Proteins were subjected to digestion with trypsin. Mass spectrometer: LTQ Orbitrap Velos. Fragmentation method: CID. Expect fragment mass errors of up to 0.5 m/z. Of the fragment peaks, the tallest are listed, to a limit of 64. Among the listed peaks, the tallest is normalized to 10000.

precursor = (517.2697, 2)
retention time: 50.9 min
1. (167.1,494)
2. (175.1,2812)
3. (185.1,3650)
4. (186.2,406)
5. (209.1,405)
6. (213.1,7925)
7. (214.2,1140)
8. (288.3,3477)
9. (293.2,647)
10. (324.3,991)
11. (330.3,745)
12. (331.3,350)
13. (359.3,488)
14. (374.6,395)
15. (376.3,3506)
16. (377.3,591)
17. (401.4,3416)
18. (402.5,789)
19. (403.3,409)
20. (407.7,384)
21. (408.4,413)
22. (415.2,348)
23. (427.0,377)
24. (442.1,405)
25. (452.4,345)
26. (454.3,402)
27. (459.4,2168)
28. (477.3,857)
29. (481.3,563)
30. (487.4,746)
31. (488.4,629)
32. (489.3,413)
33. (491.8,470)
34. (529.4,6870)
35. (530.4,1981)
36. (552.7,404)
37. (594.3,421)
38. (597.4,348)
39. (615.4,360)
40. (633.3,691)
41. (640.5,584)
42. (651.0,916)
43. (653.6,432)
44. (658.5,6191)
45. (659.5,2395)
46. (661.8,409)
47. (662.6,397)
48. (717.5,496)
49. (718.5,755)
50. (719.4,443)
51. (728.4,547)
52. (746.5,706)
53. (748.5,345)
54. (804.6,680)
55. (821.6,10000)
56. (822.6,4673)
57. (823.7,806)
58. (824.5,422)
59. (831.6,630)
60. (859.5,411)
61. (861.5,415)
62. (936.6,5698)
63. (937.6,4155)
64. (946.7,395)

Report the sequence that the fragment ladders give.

From precursor m/z 517.2697 and charge 2+, the neutral mass comes to 1032.525 Da.

The y ladder begins at 19.018 (water plus a proton) and is read from the C-terminus:
y1 175.1: +156.1 = R
y2 288.3: +113.2 = L/I
y3 401.4: +113.1 = L/I
y4 529.4: +128.0 = K/Q
y5 658.5: +129.1 = E
y6 821.6: +163.1 = Y
y7 936.6: +115.0 = D
How far from the last y ion to MH+? 96.9 = P

b ladder from the N-terminus, baseline proton = 1.007:
b2 213.1: +212.1 = perhaps D + P, or L/I + V (order unknown)
b3 376.3: +163.2 = Y
b5 633.3: +257.0 = perhaps A + W, or C(+57.02) + P, or E + K/Q, or R + T (order unknown)
b6 746.5: +113.2 = L/I
b7 859.5: +113.0 = L/I
Beyond the last b ion, up to the whole peptide (MH+, less water): 156.0 = R

So the match is PDYEQLLR, and its mass works out to 1032.524 Da. Telling L from I or K from Q takes more than these masses.

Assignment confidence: almost certain, 99%
Ions assigned: {"y1": 175.1, "a2": 185.1, "b2": 213.1, "y2": 288.3, "b3": 376.3, "b3 M+1": 377.3, "y3": 401.4, "y3 M+1": 402.5, "a4": 477.3, "y4": 529.4, "y4 M+1": 530.4, "b5-H2O": 615.4, "b5": 633.3, "y5-H2O": 640.5, "y5": 658.5, "y5 M+1": 659.5, "a6": 718.5, "b6-H2O": 728.4, "b6": 746.5, "y6-NH3": 804.6, "y6": 821.6, "y6 M+1": 822.6, "b7": 859.5, "y7": 936.6, "y7 M+1": 937.6}